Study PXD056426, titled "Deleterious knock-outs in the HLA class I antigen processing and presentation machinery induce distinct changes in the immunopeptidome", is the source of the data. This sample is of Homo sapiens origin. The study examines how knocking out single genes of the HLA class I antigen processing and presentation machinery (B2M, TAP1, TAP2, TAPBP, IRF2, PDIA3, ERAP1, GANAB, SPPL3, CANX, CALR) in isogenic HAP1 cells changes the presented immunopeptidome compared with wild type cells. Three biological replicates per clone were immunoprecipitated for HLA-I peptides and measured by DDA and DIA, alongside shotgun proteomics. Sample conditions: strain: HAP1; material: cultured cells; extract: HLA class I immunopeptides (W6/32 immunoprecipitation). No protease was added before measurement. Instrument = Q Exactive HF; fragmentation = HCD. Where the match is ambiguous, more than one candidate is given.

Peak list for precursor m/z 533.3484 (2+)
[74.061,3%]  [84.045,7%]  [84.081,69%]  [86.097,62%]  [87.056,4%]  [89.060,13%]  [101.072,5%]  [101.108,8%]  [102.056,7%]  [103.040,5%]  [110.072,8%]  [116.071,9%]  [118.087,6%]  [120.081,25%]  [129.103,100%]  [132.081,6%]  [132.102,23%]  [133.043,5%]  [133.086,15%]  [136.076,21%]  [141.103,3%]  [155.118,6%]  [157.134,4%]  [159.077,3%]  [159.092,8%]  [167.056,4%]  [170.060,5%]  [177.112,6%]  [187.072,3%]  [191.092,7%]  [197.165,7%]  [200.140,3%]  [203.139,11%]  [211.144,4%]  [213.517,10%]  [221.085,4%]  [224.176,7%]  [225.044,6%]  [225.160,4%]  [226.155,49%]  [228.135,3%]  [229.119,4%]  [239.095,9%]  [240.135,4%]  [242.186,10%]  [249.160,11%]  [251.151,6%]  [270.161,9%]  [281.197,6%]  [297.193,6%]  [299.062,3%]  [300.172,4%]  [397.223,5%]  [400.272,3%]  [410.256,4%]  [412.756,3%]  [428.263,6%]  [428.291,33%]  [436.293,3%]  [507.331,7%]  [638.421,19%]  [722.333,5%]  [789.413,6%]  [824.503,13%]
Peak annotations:
132.10	y1 +L
203.14	y2 +A
428.29	y4 +PK
638.42	y6 +PL
824.50	y7 +W
412.76	y7^2
242.19	b2 +KL
428.26	b3 +W
224.18	b2-H2O
225.16	b2-NH3
410.26	b3-H2O
101.11	a1
400.27	a3
297.19	int PKA
397.22	int LWP
436.29	int PLPK
507.33	int PLPKA
84.08	imm. K-NH3
86.10	imm. L/I
159.09	imm. W
ID: KLWPLPKAL - 99%
Formula: C54H88N12O10; Calculated monoisotopic mass: 1064.6746 Da; Precursor mass error: +7.1 ppm; Share of listed intensity explained: 41%; Backbone bonds with an ion: 5 of 8; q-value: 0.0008; Source protein: Transducin beta-like protein 3 (TBL3, Q12788); Position in protein: 447-455; Organism: Homo sapiens; Precursor neutral mass: 1064.682 Da; Residues whose order the peaks leave open: K1-L2, P4-L5, P6-K7